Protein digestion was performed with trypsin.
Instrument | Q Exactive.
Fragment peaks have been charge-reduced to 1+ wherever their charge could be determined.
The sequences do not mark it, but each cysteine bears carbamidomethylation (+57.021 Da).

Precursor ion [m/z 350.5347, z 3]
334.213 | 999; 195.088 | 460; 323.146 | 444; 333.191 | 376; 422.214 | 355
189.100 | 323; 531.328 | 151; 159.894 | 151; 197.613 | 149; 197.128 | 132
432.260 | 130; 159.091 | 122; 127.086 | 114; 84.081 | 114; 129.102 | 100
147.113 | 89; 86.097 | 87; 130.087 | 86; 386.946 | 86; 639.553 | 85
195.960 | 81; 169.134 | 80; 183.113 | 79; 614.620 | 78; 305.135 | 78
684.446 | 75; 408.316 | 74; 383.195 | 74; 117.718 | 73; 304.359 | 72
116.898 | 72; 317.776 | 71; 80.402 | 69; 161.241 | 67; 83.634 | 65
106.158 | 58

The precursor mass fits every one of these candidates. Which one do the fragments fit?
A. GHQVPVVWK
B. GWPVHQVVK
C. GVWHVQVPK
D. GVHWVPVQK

The answer is A. Number of matched b and y ions: 7 for A, 1 for B, 1 for C and 1 for D.

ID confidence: 99%
Fragment matches:
ion	m/z
b2	195.088
b3	323.146
y2	333.191
b4	422.214
y4	531.328
internal VP	197.128
y3	432.260
W immonium	159.091
K-NH3 immonium	84.081
y1-H2O	129.102
y1	147.113
y1-NH3	130.087
internal VP-CO	169.134
b3-H2O	305.135